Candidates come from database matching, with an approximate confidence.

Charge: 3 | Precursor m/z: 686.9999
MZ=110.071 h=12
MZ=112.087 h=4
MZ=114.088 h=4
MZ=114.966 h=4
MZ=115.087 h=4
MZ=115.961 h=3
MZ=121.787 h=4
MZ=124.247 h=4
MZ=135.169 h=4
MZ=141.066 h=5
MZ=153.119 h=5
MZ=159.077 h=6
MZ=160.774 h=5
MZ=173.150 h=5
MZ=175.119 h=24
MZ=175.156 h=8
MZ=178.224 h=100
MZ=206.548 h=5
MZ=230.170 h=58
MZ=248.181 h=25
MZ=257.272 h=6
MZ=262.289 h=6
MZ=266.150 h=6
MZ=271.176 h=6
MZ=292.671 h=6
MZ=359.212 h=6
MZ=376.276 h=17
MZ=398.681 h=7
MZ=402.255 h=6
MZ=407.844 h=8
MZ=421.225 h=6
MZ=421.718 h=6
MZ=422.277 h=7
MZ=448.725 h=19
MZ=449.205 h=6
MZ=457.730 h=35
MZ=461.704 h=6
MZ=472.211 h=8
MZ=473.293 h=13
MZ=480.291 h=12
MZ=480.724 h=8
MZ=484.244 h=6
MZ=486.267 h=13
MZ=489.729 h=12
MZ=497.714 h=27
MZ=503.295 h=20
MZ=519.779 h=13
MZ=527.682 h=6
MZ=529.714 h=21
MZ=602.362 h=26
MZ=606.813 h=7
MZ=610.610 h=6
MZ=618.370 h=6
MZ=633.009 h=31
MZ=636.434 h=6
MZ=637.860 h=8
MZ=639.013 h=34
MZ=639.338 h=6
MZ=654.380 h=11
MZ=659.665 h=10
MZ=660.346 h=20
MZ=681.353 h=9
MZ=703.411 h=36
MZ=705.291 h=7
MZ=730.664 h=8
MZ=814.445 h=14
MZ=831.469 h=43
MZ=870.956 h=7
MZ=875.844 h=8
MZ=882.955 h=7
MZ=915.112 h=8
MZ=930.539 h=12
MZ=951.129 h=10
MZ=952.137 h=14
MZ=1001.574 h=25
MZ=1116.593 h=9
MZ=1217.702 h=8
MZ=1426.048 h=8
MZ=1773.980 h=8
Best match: (+229.16)-ERS(+79.97)GGM(+15.99)DAVQTVTGGLR
Assignment confidence: very high, 99%
Modifications: a TMT 6/10/11-plex tag on the N-terminus, phosphorylation on S3 and oxidation on M6; Formula: C77[13C]4H141N25[15N]O32PS; Calculated mass: 2057.9768 Da; Precursor mass error: +0.5 ppm; Intensity explained: 33%; Cleavages seen: 10 of 16; Protein: EH domain-containing protein 4 (Ehd4, Q9EQP2); Organism: Mus musculus; Order not fixed by the main ion series: R2-G5, T13-L16
Interpreted peaks:
mz,ion
230.170,intact tag
831.469,y8
703.411,y7
602.362,y6
1001.574,y10
175.119,y1
529.714,b7++
503.295,y5
814.445,y8-NH3
486.267,y5-NH3
930.539,y9
1116.593,y11
480.724,b7-H3PO4++
398.681,b5++
359.212,b1
292.671,b3-H3PO4++
271.176,y2-NH3
112.087,R-NH3 immonium

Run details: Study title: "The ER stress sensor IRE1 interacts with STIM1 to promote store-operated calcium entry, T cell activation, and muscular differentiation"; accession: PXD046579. The sample was sourced from Mus musculus. Phosphoproteomic comparison of IRE1 knockout mouse embryonic fibroblasts with knockout cells re-expressing HA-tagged IRE1, grown in 25 mM glucose medium. Biological replicates of both genotypes were TMT-labelled, pooled and analysed in a single multiplexed run after phosphopeptide enrichment. Conditions of this sample: strain: mouse embryonic fibroblasts; material: cells; medium: 25 mM glucose medium; extract: Fe-NTA phosphopeptide enrichment; mixed genotypes: IRE1 knockout and IRE1 knockout with IRE1-HA re-expression. Digestion was done with trypsin. The instrument in this experiment was Orbitrap Fusion Lumos; ions were fragmented by HCD.